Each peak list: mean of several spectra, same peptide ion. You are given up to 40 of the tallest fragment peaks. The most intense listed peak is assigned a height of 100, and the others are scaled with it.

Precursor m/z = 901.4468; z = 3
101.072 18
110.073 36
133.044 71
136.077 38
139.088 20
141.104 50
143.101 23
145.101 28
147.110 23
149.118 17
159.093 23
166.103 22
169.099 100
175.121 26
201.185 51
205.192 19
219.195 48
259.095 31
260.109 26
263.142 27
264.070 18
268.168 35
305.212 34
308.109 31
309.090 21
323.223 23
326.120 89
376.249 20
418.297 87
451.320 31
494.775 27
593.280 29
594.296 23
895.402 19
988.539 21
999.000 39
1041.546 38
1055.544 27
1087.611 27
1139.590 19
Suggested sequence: (itraq8)-LGPYEFIC(cam)TGRPDEGIPAVC(cam)F
Match confidence: 0.90
Cleavages seen: 5 of 20
Order not shown by the fragments: G2-G15, P17-A18, C20-F21
Peak assignments:
101.072 18 ?
110.073 36 ?
133.044 71 Imm-C(cam)
136.077 38 Imm-Y
139.088 20 ?
141.104 50 ?
143.101 23 ?
145.101 28 ?
147.110 23 ?
149.118 17 ?
159.093 23 ?
166.103 22 ?
169.099 100 ?
175.121 26 ?
201.185 51 ?
205.192 19 ?
219.195 48 ?
259.095 31 ?
260.109 26 ?
263.142 27 ?
264.070 18 ?
268.168 35 GIP internal
305.212 34 intact tag
308.109 31 y2-H2O
309.090 21 ?
323.223 23 ?
326.120 89 y2
376.249 20 ?
418.297 87 b1
451.320 31 ?
494.775 27 ?
593.280 29 y5
594.296 23 ?
895.402 19 ?
988.539 21 ?
999.000 39 b15++
1041.546 38 ?
1055.544 27 b16++
1087.611 27 ?
1139.590 19 b18++

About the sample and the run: The sample analysed here came from Escherichia coli. Method used for fragmentation: HCD.